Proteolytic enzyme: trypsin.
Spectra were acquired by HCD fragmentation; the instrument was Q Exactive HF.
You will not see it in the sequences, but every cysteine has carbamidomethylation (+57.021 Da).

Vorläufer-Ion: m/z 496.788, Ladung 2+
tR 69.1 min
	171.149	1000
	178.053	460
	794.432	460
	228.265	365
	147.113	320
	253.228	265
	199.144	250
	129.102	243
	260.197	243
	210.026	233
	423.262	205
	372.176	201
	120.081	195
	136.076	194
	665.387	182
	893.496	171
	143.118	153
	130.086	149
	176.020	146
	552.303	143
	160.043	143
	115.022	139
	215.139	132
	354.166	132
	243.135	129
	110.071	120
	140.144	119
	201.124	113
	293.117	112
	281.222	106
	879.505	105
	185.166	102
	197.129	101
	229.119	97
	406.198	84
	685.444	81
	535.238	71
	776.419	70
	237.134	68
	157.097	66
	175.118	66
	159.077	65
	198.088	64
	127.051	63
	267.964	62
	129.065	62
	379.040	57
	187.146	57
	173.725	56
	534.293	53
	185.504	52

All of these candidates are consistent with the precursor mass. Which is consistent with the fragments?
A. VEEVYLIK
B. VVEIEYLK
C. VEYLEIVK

Candidate B, VVEIEYLK. b and y ions matched in the spectrum: 4 for A, 8 for B and 3 for C.

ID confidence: almost certain
Annotation: y1-H2O 129.102 | y1-NH3 130.086 | imm. Y 136.076 | y1 147.113 | a2 171.149 | b2 199.144 | internal VE-CO 201.124 | internal EI-CO 215.139 | internal VE 229.119 | internal EI 243.135 | y2 260.197 | internal EIE-H2O 354.166 | internal EIE 372.176 | internal IEY 406.198 | y3 423.262 | y4-H2O 534.293 | internal EIEY 535.238 | y4 552.303 | y5 665.387 | y6-H2O 776.419 | y6 794.432 | y7 893.496